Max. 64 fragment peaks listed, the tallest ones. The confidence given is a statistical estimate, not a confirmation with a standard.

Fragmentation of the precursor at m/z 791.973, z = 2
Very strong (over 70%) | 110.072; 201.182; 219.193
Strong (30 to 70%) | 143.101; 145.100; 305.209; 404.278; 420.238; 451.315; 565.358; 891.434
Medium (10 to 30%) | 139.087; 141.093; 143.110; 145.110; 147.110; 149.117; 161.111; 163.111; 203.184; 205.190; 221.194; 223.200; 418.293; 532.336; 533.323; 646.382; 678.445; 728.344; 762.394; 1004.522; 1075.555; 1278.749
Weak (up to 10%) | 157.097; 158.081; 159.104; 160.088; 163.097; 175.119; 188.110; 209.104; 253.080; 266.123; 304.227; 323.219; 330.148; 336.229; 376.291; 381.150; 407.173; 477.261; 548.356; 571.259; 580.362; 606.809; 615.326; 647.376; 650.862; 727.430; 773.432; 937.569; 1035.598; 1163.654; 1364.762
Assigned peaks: y_1 (451.315); y_2 (580.362); y_3 (727.430); y_5 (937.569); b_1 (404.278); b_2 (532.336); b_3 (646.382); a_1 (376.291)
Match: (+304.21)-VQNPLFEK(+304.21), 0.90
Modified residues: an iTRAQ 8-plex tag on the N-terminus and an iTRAQ 8-plex tag on K8 | Elemental formula: C59[13C]14H119N17[15N]2O19 | Monoisotopic mass: 1581.9340 Da | Share of listed intensity explained: 13% | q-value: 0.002 | Observed mass: 1581.931 Da

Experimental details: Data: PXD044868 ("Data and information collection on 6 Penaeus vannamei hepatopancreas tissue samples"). The sample was obtained from Penaeus vannamei. Hepatopancreas protein extraction, iTRAQ labelling of pooled subgroups (3 per group), LC-MS/MS on a Q Exactive HF. Recorded for this sample: material: hepatopancreas; treatment: white spot syndrome virus infection; time: 12 h post infection. The peptides come from proteins digested with trypsin. These spectra were measured on Q Exactive HF.